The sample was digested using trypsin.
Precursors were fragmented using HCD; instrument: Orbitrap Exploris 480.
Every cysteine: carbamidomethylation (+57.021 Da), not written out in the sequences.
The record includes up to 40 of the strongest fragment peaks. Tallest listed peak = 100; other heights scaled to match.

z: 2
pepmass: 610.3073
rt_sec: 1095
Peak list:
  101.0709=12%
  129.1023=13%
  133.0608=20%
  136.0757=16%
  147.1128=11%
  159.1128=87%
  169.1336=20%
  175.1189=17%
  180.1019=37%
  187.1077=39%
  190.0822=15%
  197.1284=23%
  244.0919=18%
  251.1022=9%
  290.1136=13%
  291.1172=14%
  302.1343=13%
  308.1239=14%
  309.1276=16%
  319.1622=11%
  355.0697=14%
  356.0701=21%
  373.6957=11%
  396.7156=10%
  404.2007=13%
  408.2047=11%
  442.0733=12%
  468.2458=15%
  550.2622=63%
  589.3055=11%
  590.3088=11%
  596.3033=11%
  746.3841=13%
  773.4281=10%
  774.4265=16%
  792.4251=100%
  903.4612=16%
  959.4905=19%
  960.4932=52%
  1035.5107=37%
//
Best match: LM[Oxidation]GEALSQAQR
Estimated probability: 0.90
Other candidates: none
Molecular formula: C49H86N16O18S
Explained intensity: 10%
Cleavages seen: 4 of 10
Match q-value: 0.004
Neutral mass: 1218.600 Da
Ions assigned: 197.1284 (b2-CH4SO) | 959.4905 (y9) | 175.1189 (y1) | 101.0709 (immonium Q) | 589.3055 (y5) | 773.4281 (y7)